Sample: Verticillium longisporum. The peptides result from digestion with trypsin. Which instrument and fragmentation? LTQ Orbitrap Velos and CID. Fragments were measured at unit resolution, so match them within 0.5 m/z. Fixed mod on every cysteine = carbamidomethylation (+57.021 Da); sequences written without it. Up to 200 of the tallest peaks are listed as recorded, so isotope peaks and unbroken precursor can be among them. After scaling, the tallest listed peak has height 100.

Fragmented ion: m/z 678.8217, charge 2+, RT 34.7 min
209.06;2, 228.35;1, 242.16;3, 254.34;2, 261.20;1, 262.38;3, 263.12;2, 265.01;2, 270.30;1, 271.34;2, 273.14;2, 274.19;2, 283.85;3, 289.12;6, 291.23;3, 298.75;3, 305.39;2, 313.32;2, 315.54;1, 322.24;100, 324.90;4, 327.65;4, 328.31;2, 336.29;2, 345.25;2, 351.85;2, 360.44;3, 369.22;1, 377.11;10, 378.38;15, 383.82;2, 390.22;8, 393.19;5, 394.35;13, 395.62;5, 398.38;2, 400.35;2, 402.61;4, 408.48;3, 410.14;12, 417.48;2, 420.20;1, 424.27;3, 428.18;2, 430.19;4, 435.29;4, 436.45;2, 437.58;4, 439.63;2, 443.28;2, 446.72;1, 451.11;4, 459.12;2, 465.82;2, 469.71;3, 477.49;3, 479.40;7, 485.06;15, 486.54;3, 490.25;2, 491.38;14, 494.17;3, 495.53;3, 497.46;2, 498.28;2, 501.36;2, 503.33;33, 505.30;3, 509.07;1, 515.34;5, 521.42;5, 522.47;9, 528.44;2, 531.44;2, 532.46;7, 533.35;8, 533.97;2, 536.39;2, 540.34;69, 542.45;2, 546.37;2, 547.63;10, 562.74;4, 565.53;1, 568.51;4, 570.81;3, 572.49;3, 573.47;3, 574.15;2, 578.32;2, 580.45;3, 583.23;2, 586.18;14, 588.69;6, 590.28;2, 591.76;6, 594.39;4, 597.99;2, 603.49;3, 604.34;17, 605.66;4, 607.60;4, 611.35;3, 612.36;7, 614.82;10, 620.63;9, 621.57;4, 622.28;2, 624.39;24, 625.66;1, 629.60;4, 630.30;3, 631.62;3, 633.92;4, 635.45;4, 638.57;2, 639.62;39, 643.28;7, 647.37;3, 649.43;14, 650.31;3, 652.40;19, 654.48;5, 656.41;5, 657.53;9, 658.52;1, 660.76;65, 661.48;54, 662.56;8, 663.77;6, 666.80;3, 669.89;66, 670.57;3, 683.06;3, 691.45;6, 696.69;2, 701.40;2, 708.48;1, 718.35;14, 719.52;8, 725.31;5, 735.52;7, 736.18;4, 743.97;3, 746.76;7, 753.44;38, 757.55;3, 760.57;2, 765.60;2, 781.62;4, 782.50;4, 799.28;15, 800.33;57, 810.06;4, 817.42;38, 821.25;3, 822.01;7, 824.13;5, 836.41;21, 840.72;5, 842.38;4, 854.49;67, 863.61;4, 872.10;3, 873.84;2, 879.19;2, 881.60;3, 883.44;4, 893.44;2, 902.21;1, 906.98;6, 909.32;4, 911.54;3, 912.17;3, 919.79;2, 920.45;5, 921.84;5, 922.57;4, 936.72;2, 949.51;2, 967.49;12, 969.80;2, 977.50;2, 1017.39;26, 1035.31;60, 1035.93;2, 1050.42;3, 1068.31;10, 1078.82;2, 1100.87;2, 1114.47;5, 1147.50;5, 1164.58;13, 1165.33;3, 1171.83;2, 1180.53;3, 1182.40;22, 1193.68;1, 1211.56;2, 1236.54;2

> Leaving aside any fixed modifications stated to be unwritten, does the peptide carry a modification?
Reportable modification: yes; dioxidation on W9.

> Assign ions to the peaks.
y2 (322.24), y3 (540.34), y6 (854.49), precursor-H2O²⁺ (669.89), b8 (817.42), y5 (753.44), b5 (503.33), y6-H2O (836.41), b6 (604.34), b7 (718.35), b10-H2O (1164.58), y7 (967.49), y9²⁺ (614.82), y5²⁺ (377.11), b7+i (719.52), b4 (390.22), b3 (289.12), y9-NH3 (1211.56)

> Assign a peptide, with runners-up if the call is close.
GACTLTNVW(diox)FR, probability 0.90

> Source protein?
Pectate lyase (BN1708_008910, A0A0G4N8K3), residues 113 to 123 (other genes whose proteins hold it: 2).

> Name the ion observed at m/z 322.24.
m/z: 322.24 | Ion: y2 | Description: the last 2 residues (FR), charge 1+